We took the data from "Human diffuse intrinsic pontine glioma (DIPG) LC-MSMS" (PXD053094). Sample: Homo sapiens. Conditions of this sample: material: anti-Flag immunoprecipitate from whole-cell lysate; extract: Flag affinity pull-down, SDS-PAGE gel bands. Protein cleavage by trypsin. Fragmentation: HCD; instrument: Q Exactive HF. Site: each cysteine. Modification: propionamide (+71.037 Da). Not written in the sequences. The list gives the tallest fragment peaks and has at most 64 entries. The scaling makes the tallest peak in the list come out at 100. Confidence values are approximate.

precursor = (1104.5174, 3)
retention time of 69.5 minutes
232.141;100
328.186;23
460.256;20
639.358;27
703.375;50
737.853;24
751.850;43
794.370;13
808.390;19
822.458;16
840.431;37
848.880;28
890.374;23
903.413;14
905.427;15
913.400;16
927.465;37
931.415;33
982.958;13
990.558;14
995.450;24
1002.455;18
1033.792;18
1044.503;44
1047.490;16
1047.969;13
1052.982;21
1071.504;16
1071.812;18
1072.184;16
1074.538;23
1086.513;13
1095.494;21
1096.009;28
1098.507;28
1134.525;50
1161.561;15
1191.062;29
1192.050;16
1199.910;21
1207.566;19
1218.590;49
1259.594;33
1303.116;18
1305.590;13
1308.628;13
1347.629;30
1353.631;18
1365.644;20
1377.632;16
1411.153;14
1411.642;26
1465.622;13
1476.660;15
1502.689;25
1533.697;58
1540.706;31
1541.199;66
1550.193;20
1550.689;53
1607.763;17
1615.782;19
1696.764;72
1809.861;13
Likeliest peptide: VLDYDTSHIYTGHIYGEEGSFSHGSVIDGR
Posterior probability: 99%
Modified residues: none
Share of listed intensity explained: 78%
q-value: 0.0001
Precursor neutral mass: 3310.530 Da
Annotated peaks:
y2 232.141
y16 1696.764
y28-H2O²⁺ 1541.199
y15 1533.697
y28²⁺ iso1 1550.689
y21²⁺ 1134.525
y7 703.375
y12 1218.590
b9 1044.503
b13²⁺ 751.850
y9 927.465
y8 840.431
y23²⁺ 1259.594
b8 931.415
b28²⁺ 1540.706
y13 1347.629
y22²⁺ 1191.062
y16²⁺ 848.880
p-H2O³⁺ 1098.507
b13 1502.689
y27³⁺ 995.450
b3 328.186
y10 1074.538
y20²⁺ 1052.982
b12 1365.644
y28²⁺ 1550.193
y4 460.256
b14 1615.782
b10 1207.566
b14²⁺ 808.390
y28³⁺ 1033.792
y25²⁺ 1353.631
y19²⁺ 1002.455
y24²⁺ 1303.116
b8-H2O 913.400
b18²⁺ 1047.490
y14 1476.660
y17²⁺ 905.427
y11 1161.561
y26²⁺ 1411.153
y17 1809.861
b11 1308.628
b17²⁺ 982.958
b7 794.370